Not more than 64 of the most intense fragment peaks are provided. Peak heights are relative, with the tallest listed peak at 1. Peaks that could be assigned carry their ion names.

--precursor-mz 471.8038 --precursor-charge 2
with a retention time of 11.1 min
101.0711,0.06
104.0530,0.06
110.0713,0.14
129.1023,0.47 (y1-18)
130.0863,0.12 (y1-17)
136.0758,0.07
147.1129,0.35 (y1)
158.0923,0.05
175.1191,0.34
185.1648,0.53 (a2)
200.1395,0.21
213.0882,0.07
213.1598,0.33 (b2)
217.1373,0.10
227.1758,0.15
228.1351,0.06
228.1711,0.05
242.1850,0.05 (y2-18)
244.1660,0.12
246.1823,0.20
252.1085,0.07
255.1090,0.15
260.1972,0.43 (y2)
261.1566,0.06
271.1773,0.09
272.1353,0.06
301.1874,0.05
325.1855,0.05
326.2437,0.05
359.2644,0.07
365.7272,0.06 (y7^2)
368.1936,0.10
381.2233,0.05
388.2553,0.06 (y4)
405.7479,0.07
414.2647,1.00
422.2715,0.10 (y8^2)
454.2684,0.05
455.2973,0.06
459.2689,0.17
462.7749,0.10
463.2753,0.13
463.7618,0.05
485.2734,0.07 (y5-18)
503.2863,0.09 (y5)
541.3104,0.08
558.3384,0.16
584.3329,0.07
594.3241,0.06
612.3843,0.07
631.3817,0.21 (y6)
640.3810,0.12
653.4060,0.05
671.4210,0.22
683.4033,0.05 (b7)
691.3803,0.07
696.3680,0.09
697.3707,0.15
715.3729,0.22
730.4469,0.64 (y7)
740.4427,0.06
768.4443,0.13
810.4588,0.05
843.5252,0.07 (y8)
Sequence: VIVKDGAIK, almost certain, 99%
Modifications: none; Chemical formula: C43H79N11O12; Calculated mass: 941.5910 Da; Precursor error: +2.2 ppm; Backbone bonds with an ion: 7 of 8; Protein: Cytosol non-specific dipeptidase (Celly_0270, F0RH67); Protein positions: 350-358; Protein's organism: Cellulophaga lytica; Order not shown by the fragments: G6-A7
Likely interfering peptide: DRLVGVQR/2 at m/z 471.78, with 175.1191 -> y1 | 272.1353 -> b2 | 459.2689 -> y4 | 541.3104 -> b5 | 558.3384 -> y5 | 640.3810 -> b6 | 671.4210 -> y6

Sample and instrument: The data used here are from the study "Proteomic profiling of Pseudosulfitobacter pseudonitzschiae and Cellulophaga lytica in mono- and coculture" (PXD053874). The study covers Cellulophaga lytica and Pseudosulfitobacter pseudonitzschiae. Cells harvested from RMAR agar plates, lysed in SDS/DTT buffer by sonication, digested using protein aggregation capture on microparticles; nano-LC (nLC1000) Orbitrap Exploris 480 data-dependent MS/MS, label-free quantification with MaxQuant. Experimental condition: material: cells from agar colonies; medium: RMAR agar (1.2% agar). The digesting enzyme was trypsin. The instrument in this experiment was Orbitrap Exploris 480; ions were fragmented by HCD.